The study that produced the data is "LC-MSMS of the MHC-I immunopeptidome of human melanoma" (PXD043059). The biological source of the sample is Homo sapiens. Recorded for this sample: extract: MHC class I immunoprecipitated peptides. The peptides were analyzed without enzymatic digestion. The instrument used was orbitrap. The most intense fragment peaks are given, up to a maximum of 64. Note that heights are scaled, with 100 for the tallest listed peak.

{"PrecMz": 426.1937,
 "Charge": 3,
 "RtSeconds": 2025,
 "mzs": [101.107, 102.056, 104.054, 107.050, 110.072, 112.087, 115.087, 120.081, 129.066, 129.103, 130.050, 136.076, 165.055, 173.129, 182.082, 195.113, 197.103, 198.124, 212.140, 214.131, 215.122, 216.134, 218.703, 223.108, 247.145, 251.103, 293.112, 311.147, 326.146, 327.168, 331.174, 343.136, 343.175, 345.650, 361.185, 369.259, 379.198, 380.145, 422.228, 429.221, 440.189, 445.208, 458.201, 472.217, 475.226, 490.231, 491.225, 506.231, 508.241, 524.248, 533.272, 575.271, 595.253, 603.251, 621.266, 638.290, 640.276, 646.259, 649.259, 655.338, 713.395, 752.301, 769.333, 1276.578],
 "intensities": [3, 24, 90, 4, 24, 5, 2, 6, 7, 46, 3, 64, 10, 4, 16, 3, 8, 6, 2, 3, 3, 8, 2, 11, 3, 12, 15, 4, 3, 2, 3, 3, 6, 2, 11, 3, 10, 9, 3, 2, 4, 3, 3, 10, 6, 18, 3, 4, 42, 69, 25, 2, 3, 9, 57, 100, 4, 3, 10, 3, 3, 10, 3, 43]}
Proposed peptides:
1. KSYEMNGREY, 99%
Molecular formula: C54H81N15O19S; Calculated monoisotopic mass: 1275.5554 Da; Error: +3.0 ppm; Intensity explained: 67%; Bonds covered: 6 of 9; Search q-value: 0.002; From protein: MAGUK p55 subfamily member 4 (MPP4, Q96JB8); Location: 467-476; Species: Homo sapiens; Order taken from the database: K1-S2, G7-E9
Annotation: [(101.107, "a1+"), (102.056, "imm(E)"), (104.054, "imm(M)"), (112.087, "imm(R-NH3)"), (136.076, "imm(Y)"), (182.082, "y1+"), (198.124, "b2-H2O+"), (214.131, "internal GR"), (216.134, "b2+"), (223.108, "internal SY-CO"), (251.103, "internal SY"), (293.112, "y2-H2O+"), (343.175, "internal GRE"), (361.185, "b3-H2O+"), (379.198, "b3+"), (380.145, "internal SYE"), (490.231, "b4-H2O+"), (508.241, "b4+"), (524.248, "y4+"), (621.266, "b5-H2O+"), (638.290, "y5+"), (752.301, "y6-NH3+"), (769.333, "y6+")]